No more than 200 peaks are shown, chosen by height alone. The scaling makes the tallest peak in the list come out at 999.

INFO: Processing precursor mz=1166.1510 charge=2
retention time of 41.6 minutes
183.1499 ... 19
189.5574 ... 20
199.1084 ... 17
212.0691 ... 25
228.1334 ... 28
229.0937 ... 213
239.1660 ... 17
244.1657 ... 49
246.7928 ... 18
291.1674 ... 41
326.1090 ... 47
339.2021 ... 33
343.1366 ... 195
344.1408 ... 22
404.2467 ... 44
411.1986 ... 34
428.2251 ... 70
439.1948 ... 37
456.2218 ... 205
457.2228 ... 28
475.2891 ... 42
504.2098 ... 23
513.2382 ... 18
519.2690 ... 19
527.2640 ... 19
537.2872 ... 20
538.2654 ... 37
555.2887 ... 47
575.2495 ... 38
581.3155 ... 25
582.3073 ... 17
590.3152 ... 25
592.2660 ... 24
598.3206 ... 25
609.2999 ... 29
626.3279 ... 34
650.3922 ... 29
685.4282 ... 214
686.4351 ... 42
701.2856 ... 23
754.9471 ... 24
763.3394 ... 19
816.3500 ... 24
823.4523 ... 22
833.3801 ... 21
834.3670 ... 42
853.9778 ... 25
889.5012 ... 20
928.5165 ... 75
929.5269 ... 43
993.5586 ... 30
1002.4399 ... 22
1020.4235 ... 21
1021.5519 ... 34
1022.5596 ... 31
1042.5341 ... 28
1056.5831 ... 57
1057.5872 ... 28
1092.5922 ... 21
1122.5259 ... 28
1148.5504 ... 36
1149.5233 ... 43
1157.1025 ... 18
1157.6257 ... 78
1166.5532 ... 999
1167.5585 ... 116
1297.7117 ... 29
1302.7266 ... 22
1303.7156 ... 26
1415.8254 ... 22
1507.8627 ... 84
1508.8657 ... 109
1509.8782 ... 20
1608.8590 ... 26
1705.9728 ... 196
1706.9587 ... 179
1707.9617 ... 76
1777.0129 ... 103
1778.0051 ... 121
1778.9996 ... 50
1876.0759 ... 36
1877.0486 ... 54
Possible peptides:
1. NNNIVAPTPIQIQGWPIALSGK (confidence 0.99)
Mods: none
Precursor mass error: +5.5 ppm
Explained intensity: 51%
Bonds covered: 13 of 21
Neutral mass: 2330.287 Da
Fragment assignments: 685.4282 -> y7; 229.0937 -> b2; 456.2218 -> b4; 1705.9728 -> y16; 343.1366 -> b3; 1778.0051 -> y17 13C; 1508.8657 -> y14 13C; 1777.0129 -> y17; 1507.8627 -> y14; 1157.6257 -> parent-NH3^2+; 928.5165 -> y9; 428.2251 -> a4; 1056.5831 -> y10; 1778.9996 -> y17 13C2; 555.2887 -> b5; 326.1090 -> b3-NH3; 404.2467 -> y4; 929.5269 -> y9 13C; 686.4351 -> y7 13C; 475.2891 -> y5; 291.1674 -> y3; 538.2654 -> b5-NH3; 439.1948 -> b4-NH3; 1876.0759 -> y18; 626.3279 -> b6; 339.2021 -> PIQ internal; 1297.7117 -> y12; 650.3922 -> PTPIQI internal; 609.2999 -> b6-NH3; 1057.5872 -> y10 13C; 228.1334 -> NI internal; 457.2228 -> b4 13C; 212.0691 -> b2-NH3; 344.1408 -> b3 13C; 1509.8782 -> y14 13C2; 537.2872 -> b5-H2O; 199.1084 -> PT internal

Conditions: Sample details: organism: Plasmodium falciparum; strain: NF54; extract: streptavidin pull-down of biotinylated proteins; method: nanoLC-MS/MS Orbitrap Exploris 480 DDA positive mode. Enzymatic digestion was performed using trypsin. MS2 fragmentation method: HCD.